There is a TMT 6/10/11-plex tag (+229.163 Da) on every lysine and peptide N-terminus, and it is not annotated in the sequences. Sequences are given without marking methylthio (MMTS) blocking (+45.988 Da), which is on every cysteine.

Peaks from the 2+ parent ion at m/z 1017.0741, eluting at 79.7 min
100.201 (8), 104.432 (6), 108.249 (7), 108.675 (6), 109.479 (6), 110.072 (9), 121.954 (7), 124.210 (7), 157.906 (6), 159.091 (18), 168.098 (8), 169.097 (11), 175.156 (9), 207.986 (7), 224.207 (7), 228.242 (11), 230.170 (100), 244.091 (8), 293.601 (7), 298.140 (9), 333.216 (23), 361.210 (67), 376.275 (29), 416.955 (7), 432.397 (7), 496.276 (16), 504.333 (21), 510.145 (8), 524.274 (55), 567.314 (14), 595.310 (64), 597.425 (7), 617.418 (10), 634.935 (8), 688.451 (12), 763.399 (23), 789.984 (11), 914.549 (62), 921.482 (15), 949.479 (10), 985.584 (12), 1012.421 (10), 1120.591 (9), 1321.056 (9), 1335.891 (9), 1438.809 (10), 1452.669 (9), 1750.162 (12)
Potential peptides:
1. MYAPAWVAPEALQK 99%
Formula: C90[13C]8H151N19[15N]2O23S | Theoretical neutral mass: 2032.1221 Da | Bond coverage: 11 of 13 | Taxon: Oryctolagus cuniculus | Order not fixed by the main ion series: P4-A5, P9-E10
Interpreted peaks: 376.275 [y1], 504.333 [y2], 617.418 [y3], 688.451 [y4], 914.549 [y6], 985.584 [y7], 361.210 [b1], 524.274 [b2], 595.310 [b3], 763.399 [b5], 949.479 [b6], 333.216 [a1], 496.276 [a2], 567.314 [a3], 921.482 [a6], 169.097 [int. AP], 298.140 [int. APE], 159.091 [Imm-W], 230.170 [cleaved tag]

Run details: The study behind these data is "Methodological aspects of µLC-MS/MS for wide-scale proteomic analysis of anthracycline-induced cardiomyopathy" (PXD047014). Source species: Oryctolagus cuniculus. LV myocardium lysed in SDC/urea, TCEP/MMTS, acetone precipitation, Lys-C/trypsin digestion, TMT 10-plex labelling and pooling, high-pH reversed-phase fractionation, microflow (HALO C18, 1 mm) or nanoflow LC on Q Exactive Plus, positive mode MS2. Recorded for this sample: strain: New Zealand White; material: left ventricular myocardium; tmt channels: daunorubicin-treated and saline control, 3 animals each. The peptides result from digestion with trypsin. Peptide fragmentation: HCD.